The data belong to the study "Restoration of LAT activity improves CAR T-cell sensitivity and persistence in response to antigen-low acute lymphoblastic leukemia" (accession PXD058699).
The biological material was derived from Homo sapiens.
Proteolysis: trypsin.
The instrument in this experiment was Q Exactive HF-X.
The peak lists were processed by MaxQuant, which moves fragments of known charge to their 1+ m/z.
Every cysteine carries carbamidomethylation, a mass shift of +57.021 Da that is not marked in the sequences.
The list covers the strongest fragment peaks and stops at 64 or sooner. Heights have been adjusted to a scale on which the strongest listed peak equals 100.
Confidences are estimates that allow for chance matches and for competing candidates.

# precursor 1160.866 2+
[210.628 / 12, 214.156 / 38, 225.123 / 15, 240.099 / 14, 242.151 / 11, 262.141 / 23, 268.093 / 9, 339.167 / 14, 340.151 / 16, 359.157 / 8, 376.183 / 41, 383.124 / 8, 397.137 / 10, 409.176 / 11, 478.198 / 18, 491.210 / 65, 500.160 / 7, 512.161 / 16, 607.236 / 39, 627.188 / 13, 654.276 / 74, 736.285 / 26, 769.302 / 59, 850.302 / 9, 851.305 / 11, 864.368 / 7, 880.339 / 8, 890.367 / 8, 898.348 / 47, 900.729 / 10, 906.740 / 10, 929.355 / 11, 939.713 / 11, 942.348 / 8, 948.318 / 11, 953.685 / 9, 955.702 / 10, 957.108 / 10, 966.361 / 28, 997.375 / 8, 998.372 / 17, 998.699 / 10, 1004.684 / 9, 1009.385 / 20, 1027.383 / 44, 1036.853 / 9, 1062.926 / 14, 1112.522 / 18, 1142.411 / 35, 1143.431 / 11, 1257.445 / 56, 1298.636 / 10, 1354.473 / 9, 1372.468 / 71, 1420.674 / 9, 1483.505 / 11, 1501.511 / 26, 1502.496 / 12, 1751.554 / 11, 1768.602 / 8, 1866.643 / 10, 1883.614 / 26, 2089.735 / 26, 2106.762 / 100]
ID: QIDS[+79.9663]S[+79.9663]EEDDDEEDYDNDK
Conf.: 99%
Could also be: none
Modified residues: phosphorylation on S4 and phosphorylation on S5; Formula: C84H123N21O52P2; Explained intensity: 52%; Taxon: Homo sapiens
Peak annotations: 262.141 y_2+, 376.183 y_3+, 491.210 y_4+, 654.276 y_5+, 769.302 y_6+, 898.348 y_7+, 1027.383 y_8+, 1142.411 y_9+, 1257.445 y_10+, 1372.468 y_11+, 1501.511 y_12+, 242.151 b_2+, 359.157 y_3-NH3+, 880.339 y_7-H2O+, 1009.385 y_8-H2O+, 1354.473 y_11-H2O+, 1483.505 y_12-H2O+, 850.302 y_14-H3PO4++, 225.123 b_2-NH3+, 339.167 b_3-H2O+, 340.151 b_3-NH3+, 214.156 a_2+